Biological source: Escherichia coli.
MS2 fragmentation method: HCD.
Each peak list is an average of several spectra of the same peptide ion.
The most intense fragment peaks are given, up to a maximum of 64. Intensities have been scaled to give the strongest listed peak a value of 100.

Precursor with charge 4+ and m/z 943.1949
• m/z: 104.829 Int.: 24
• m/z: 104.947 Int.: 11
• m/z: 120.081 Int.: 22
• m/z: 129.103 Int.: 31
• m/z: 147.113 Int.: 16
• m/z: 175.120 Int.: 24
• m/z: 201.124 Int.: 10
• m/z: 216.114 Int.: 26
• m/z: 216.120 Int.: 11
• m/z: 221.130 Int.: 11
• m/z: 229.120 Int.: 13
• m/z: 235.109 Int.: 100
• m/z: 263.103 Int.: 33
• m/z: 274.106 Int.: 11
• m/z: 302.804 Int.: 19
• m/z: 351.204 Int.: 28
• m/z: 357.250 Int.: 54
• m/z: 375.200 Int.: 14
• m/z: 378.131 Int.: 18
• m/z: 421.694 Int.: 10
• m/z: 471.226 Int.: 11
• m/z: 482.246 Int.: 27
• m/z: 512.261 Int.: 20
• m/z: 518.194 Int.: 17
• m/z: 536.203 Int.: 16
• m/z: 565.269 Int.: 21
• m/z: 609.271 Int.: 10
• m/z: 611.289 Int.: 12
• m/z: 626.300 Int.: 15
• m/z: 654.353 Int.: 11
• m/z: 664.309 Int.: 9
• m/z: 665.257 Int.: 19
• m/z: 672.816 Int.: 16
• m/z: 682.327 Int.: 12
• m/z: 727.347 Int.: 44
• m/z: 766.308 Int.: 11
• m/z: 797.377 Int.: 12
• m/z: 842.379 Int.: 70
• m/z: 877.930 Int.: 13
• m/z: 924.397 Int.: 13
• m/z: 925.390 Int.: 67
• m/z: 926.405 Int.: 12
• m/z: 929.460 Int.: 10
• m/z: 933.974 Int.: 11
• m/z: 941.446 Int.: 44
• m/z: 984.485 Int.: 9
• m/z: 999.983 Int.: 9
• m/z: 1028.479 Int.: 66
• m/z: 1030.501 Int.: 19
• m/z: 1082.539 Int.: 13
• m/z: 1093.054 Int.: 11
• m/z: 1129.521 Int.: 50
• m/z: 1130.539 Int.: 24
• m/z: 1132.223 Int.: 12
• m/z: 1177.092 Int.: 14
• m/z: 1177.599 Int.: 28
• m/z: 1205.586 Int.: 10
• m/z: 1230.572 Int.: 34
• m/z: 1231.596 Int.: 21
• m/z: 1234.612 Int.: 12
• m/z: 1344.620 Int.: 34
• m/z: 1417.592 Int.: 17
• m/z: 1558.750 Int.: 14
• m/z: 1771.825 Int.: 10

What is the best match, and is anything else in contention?
DFDGTFTFDEKNPAADKVNVTINTTSVDTNHAER
Confidence: firm

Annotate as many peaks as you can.
immonium F 120.081; y1 175.120; VT internal 201.124; a2 235.109; b2 263.103; DGT internal 274.106; y3 375.200; b3 378.131; y7 2+ 421.694; y8 2+ 471.226; y4 512.261; b5-H2O 518.194; b5 536.203; y10 2+ 565.269; y5-NH3 609.271; y5 626.300; y12-NH3 2+ 664.309; b6-H2O 665.257; y12 2+ 672.816; y6 727.347; b7-H2O 766.308; y7 842.379; y16-NH3 2+ 877.930; y8 941.446; y9 1028.479; y20 2+ 1093.054; y10 1129.521; y10 isotope 1130.539; y22 2+ 1177.092; y22 2+ isotope 1177.599; y11 1230.572; y11 isotope 1231.596; y12 1344.620; b12 1417.592; y14 1558.750

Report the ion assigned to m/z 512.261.
The ion observed at m/z 512.261 is y4. It represents the last 4 residues (HAER), charge 1+.

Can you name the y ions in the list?
y1, y3, y4, y5, y6, y7, y8, y9, y10, y11, y12, y14, y20 and y22.